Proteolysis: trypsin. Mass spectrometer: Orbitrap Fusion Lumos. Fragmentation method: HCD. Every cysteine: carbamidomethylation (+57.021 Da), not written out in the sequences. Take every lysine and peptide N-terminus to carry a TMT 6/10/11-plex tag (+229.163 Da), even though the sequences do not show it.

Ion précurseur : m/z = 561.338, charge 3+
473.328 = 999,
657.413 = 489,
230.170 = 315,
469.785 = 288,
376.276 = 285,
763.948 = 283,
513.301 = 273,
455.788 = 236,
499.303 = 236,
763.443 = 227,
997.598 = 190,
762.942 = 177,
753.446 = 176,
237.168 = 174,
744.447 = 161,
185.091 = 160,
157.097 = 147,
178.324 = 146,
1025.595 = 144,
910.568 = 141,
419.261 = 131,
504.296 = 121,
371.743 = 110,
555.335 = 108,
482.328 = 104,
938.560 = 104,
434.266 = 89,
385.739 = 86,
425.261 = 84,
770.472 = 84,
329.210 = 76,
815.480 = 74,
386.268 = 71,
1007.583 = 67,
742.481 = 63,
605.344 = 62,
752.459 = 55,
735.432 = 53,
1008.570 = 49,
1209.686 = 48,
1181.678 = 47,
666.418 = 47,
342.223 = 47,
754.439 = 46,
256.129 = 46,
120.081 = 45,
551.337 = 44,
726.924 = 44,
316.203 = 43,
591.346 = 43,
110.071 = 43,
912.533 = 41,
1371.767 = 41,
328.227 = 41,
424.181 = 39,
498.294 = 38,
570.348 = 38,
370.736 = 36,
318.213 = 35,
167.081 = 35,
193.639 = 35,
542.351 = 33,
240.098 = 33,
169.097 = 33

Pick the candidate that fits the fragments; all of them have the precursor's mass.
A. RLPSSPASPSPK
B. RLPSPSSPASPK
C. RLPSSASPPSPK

A

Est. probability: 99%
Peak annotations:
- int(PS-CO), 157.097
- int(PS-H2O), 167.081
- int(PA), 169.097
- int(PS), 185.091
- b1^2, 193.639
- tag ion, 230.170
- y2^2, 237.168
- int(SPA), 256.129
- y4^2, 329.210
- b4^2, 342.223
- y1, 376.276
- b5^2, 385.739
- b1, 386.268
- b6-H2O^2, 425.261
- b6^2, 434.266
- b7^2, 469.785
- y2, 473.328
- b2-NH3, 482.328
- b8-H2O^2, 504.296
- b8^2, 513.301
- y3-H2O, 542.351
- p-H2O^3, 555.335
- b10^2, 605.344
- y4, 657.413
- b4-NH3, 666.418
- a5, 742.481
- y5, 744.447
- b5-H2O, 752.459
- b5-NH3, 753.446
- b5, 770.472
- y6, 815.480
- a7, 910.568
- y7, 912.533
- b7, 938.560
- a8, 997.598
- b8-H2O, 1007.583
- b8-NH3, 1008.570
- b8, 1025.595
- a10, 1181.678
- b10, 1209.686